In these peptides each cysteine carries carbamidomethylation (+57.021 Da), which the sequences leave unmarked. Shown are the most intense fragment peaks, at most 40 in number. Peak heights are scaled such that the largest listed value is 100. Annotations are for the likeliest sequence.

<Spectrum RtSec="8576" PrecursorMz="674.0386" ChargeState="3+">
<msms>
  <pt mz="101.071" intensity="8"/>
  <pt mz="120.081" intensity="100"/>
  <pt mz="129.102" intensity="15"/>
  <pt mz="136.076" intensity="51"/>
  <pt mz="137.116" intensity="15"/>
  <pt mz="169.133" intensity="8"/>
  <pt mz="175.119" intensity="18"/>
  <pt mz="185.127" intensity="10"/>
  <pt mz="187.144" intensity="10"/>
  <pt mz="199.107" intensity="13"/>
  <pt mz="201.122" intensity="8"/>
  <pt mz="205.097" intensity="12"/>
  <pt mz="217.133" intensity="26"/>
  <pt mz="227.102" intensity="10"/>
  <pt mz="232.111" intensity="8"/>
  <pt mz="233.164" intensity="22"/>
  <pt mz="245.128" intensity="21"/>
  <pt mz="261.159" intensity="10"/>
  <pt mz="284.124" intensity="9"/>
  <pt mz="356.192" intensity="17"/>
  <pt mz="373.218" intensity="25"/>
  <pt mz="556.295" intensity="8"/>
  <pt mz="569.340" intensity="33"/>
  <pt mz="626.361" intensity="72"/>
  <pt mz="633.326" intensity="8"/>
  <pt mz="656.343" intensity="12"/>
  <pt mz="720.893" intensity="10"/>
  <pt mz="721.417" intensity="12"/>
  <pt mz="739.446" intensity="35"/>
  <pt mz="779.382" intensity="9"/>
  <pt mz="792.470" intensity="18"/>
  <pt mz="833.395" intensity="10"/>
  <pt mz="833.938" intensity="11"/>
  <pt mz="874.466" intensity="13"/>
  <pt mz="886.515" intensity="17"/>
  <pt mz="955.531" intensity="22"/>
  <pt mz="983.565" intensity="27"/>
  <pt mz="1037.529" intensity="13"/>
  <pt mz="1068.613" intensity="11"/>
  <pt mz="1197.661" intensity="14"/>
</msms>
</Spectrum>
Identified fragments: 175.12 = y1+, 373.22 = y3+, 569.34 = y5+, 626.36 = y6+, 739.45 = y7+, 886.52 = y8+, 983.57 = y9+, 261.16 = b2+, 633.33 = b5+, 874.47 = b7+, 1037.53 = b8+, 356.19 = y3-NH3+, 233.16 = a2+, 199.11 = internal-PT, 217.13 = internal-PF-CO, 245.13 = internal-PF, 101.07 = imm Q, 120.08 = imm F, 136.08 = imm Y
Suggested sequence: FIEKDIQYPFLGPVPTR 0.99
PTMs: none
Calculated monoisotopic mass: 2019.0829 Da
Precursor mass error: +5.5 ppm
Explained intensity: 69%
Cleavages seen: 10 of 16
Measured neutral mass: 2019.094 Da

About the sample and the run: The specimen is from Homo sapiens. The sample: material: breast tumour tissue (FFPE) spiked with super-SILAC mix. Digestion was done with trypsin. Ion dissociation was performed by HCD.